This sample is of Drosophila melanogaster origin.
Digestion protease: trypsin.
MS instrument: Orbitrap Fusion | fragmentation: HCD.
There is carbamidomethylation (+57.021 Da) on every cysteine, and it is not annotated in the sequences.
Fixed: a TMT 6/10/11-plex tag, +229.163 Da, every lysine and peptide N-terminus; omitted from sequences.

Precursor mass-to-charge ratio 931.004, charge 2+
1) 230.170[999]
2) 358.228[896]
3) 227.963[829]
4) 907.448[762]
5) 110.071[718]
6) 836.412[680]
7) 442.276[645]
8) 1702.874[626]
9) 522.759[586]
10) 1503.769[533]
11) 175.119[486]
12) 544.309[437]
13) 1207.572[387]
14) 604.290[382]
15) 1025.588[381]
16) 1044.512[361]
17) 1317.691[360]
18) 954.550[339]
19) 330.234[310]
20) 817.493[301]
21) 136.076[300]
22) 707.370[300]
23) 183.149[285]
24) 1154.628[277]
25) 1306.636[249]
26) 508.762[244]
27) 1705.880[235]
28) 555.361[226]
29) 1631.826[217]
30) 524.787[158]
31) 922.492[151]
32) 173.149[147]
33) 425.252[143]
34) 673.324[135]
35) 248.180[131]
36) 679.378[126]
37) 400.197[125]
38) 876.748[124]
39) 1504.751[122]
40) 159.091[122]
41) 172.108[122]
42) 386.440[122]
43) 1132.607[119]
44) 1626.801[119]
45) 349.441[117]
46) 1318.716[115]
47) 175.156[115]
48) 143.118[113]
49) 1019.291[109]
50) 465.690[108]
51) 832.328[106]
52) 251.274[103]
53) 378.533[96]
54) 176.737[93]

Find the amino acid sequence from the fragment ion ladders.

Precursor record: m/z 931.004 | charge 2+ | neutral mass 1859.993 Da.

With water plus a proton (19.018) as the starting point, the y ladder from the C-terminus reads:
y1 175.119: +156.101 = R
y ion 442.276: +267.157 = a stretch of undetermined residues
y ion 555.361: +113.085 = L/I
y ion 817.493: +262.132 = possibly V + Y (order not shown)
y ion 954.550: +137.057 = H
y ion 1025.588: +71.038 = A
y ion 1154.628: +129.040 = E
y ion 1317.691: +163.063 = Y
y ion 1503.769: +186.078 = W
How far from the last y ion to MH+? 357.23 = Q with the terminal +229.16

Series: b; read from: N-terminus; start: a proton (1.007):
b1 358.228: +357.221 = Q with the terminal +229.16
b2 544.309: +186.081 = W
b3 707.370: +163.061 = Y
b4 836.412: +129.042 = E
b5 907.448: +71.036 = A
b6 1044.512: +137.064 = H
b7 1207.572: +163.060 = Y
b8 1306.636: +99.064 = V

From these steps alone: QWYEAHYVL[267.157 Da]R. Read L as L or I.

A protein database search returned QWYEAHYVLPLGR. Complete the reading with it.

- PLG: calculated 267.158, observed 267.157
Calculated mass 1859.989 Da; observed 1859.993 Da.

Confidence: confident
Ion assignments: 110.071 -> Imm-H; 136.076 -> Imm-Y; 159.091 -> Imm-W; 175.119 -> y1; 230.170 -> whole tag; 330.234 -> a1; 358.228 -> b1; 400.197 -> internal HYV; 425.252 -> y4-17; 442.276 -> y4; 522.759 -> b6^2; 544.309 -> b2; 555.361 -> y5; 604.290 -> b7^2; 679.378 -> a3; 707.370 -> b3; 817.493 -> y7; 836.412 -> b4; 907.448 -> b5; 922.492 -> prec-17^2; 954.550 -> y8; 1025.588 -> y9; 1044.512 -> b6; 1154.628 -> y10; 1207.572 -> b7; 1306.636 -> b8; 1317.691 -> y11; 1503.769 -> y12